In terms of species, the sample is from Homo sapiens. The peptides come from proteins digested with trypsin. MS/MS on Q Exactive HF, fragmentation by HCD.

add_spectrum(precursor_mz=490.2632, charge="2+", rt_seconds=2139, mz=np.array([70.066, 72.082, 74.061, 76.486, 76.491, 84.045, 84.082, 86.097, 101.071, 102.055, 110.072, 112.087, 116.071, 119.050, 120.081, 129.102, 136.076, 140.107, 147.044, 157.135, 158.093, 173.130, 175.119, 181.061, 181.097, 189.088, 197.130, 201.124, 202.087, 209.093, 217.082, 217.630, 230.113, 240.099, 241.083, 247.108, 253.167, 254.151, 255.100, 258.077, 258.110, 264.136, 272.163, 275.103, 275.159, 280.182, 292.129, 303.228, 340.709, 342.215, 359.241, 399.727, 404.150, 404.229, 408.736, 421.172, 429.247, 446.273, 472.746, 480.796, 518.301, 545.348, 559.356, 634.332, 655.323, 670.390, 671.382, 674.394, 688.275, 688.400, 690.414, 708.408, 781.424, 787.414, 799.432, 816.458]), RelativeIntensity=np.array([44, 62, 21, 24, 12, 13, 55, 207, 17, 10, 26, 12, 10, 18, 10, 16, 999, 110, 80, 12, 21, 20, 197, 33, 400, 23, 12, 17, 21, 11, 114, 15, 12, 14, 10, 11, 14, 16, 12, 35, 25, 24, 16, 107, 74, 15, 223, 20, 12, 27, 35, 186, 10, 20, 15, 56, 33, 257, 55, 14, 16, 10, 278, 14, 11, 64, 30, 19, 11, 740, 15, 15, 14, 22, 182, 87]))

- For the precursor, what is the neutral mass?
  It is 978.512 Da, since (m/z − 1.00728) × 2 gives that value.

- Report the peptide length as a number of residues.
  Residues: 7.

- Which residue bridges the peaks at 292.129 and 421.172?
  Observed 129.043, residue mass 129.043, matched to glutamate (E).

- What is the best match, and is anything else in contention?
  YQEISK[Propionyl]R 90%

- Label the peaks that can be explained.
  imm(E-H2O): 84.045
imm(L/I): 86.097
imm(Q): 101.071
imm(E): 102.055
imm(R-NH3): 112.087
imm(Y): 136.076
y1-NH3: 158.093
int IS-CO: 173.130
y1: 175.119
int IS: 201.124
int QE-CO: 230.113
int QE-H2O: 240.099
int SK[Propionyl]-H2O: 254.151
int QE: 258.110
a2: 264.136
int SK[Propionyl]: 272.163
b2-NH3: 275.103
y4 2+: 280.182
b2: 292.129
y2-NH3: 342.215
y2: 359.241
y6-H2O 2+: 399.727
b3-NH3: 404.150
y6 2+: 408.736
b3: 421.172
y3-NH3: 429.247
y3: 446.273
y4: 559.356
y5-H2O: 670.390
y5: 688.400
y6-NH3: 799.432
y6: 816.458

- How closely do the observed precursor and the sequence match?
  Theoretical m/z 490.2640; mass error -1.6 ppm.

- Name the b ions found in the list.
  b2 and b3.

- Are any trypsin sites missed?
  Zero missed sites.

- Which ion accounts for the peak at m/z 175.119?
  Ion: y1. m/z: 175.119. Corresponds to the last residue (R), charge 1+.